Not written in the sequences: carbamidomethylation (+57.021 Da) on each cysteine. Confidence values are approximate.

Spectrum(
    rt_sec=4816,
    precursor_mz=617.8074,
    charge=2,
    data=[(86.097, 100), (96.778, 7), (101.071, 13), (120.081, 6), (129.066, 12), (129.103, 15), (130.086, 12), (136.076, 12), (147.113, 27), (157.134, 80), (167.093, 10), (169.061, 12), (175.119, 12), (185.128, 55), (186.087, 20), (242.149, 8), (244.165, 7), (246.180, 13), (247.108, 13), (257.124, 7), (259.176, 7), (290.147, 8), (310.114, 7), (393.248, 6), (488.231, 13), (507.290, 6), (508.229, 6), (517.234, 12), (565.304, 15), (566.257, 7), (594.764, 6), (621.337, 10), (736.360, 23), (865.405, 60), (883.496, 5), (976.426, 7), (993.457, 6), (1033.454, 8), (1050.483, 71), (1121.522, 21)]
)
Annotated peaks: imm L/I 86.097 | a2+ 157.134 | y9+ 1050.483 | y7+ 865.405 | b2+ 185.128 | y1+ 147.113 | y6+ 736.360 | y10+ 1121.522 | int(GQ) 186.087 | y1-H2O+ 129.103 | imm Q 101.071 | y2+ 246.180 | y8-H2O++ 488.231 | y1-NH3+ 130.086 | y9-NH3++ 517.234 | int(AG) 129.066 | y5+ 621.337 | y9-NH3+ 1033.454 | b3+ 242.149 | y8-NH3+ 976.426 | int(AGQ) 257.124 | y3+ 393.248 | y8+ 993.457 | y4+ 507.290 | imm F 120.081
Plausible peptides:
- LAGQEDNNFVK, very strong
PTMs: none; Molecular formula: C53H83N15O19; Error: +1.0 ppm; Explained intensity: 82%; Cleavages seen: 10 of 10; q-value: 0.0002

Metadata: The digesting enzyme was trypsin. Precursors were fragmented using HCD; instrument: Q Exactive.